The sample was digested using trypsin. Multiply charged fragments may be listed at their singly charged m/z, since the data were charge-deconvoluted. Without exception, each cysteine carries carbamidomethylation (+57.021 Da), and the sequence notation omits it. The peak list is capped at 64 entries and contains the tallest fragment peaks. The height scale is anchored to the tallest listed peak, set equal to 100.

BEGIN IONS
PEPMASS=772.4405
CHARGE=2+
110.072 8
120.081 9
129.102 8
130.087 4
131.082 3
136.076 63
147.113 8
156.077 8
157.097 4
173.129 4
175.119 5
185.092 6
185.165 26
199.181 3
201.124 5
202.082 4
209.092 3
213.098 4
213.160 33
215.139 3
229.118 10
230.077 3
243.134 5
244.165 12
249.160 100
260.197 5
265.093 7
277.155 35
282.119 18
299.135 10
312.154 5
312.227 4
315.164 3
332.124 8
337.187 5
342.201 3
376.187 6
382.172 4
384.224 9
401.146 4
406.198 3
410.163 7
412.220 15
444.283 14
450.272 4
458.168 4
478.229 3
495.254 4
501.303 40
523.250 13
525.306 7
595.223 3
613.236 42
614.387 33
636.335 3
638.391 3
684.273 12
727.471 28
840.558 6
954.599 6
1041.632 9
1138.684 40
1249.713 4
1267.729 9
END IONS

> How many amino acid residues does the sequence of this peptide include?
The peptide has 14 residues.

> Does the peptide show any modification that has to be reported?
Modifications to report: none.

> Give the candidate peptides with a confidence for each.
YIEPSNIILGPSIK
Probability: 0.99

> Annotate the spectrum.
249.160 a2, 136.076 Imm-Y, 501.303 y5, 1138.684 y11, 277.155 b2, 614.387 y6, 727.471 y7, 412.220 internal-PSNI, 444.283 y4, 299.135 internal-PSN, 1267.729 y12, 1041.632 y10, 129.102 y1-H2O, 147.113 y1, 525.306 internal-PSNII, 840.558 y8, 185.092 internal-PS, 954.599 y9, 260.197 y2, 201.124 internal-SI, 243.134 internal-IE, 157.097 internal-PS-CO, 202.082 internal-SN, 130.087 y1-NH3, 173.129 internal-SI-CO, 1249.713 y12-H2O, 215.139 internal-IE-CO, 406.198 b3, 315.164 internal-SNI, 638.391 internal-PSNIIL

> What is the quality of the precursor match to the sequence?
The error is +0.5 ppm relative to the theoretical m/z of 772.4401.